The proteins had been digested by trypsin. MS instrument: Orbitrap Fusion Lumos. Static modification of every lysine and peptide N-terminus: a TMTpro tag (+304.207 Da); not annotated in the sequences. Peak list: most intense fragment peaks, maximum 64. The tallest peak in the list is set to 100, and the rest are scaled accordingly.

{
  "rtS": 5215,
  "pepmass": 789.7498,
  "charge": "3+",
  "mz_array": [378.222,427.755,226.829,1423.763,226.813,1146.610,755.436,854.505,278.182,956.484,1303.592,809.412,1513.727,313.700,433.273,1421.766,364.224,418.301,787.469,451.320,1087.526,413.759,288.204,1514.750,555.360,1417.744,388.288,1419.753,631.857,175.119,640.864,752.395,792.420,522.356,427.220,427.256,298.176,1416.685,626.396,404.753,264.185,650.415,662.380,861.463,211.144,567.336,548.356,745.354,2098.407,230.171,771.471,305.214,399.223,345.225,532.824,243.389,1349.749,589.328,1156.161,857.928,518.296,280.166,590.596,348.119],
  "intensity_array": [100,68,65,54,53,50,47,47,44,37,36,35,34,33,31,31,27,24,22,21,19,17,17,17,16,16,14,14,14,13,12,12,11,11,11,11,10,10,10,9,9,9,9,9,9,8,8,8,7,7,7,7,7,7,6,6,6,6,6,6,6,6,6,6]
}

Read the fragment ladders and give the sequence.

The precursor ion (m/z 789.7498, charge 3+) has a neutral mass of 2366.228 Da.

y series, read from the C-terminus, beginning at water plus a proton (19.018):
y1 175.119: +156.101 = R
y2 288.204: +113.085 = L/I
y4 518.296: +230.092 = a gap that may be E + T, or M + V (this step gives no order)
y5 589.328: +71.032 = A
y6 752.395: +163.067 = Y
y7 809.412: +57.017 = G
y8 956.484: +147.072 = F
y9 1087.526: +131.042 = M
y11 1303.592: +216.066 = a gap that may be D + T, or E + S (this step gives no order)
y12 1416.685: +113.093 = L/I
y13 1513.727: +97.042 = P
From the last y ion up to MH+: 853.51 = a stretch of undetermined residues

The b-ion series, read from the N-terminus, with a start of 1.007 (one proton):
b1 418.301: +417.294 = L/I with the terminal +304.21
b2 555.360: +137.059 = H
b3 626.396: +71.036 = A
b4 755.436: +129.040 = E
b5 854.505: +99.069 = V

Reading, N- to C-terminus: LHAEVPL{216.066}MFGYA{230.092}LR (unresolved stretches are given as masses). I and L are not distinguished.

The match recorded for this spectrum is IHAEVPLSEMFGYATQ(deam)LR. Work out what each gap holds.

216.066 = SE (calculated 216.075)
230.092 = TQ(deam) (calculated 230.090)
Its calculated mass is 2366.227 Da, and the precursor gives 2366.228.

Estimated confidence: near certain
Assignments: y1 175.119, int. PL 211.144, b2^2 278.182, int. PLS-H2O 280.166, y2 288.204, int. PLS 298.176, cleaved tag 305.214, b3^2 313.700, b4^2 378.222, b1 418.301, int. PLSE 427.220, b5^2 427.755, y4 518.296, b7^2 532.824, b2 555.360, b8-H2O^2 567.336, y5 589.328, b3 626.396, b9-H2O^2 631.857, b9^2 640.864, y6 752.395, b4 755.436, y7 809.412, b5 854.505, y8 956.484, y9 1087.526, y11 1303.592, y12 1416.685, y13 1513.727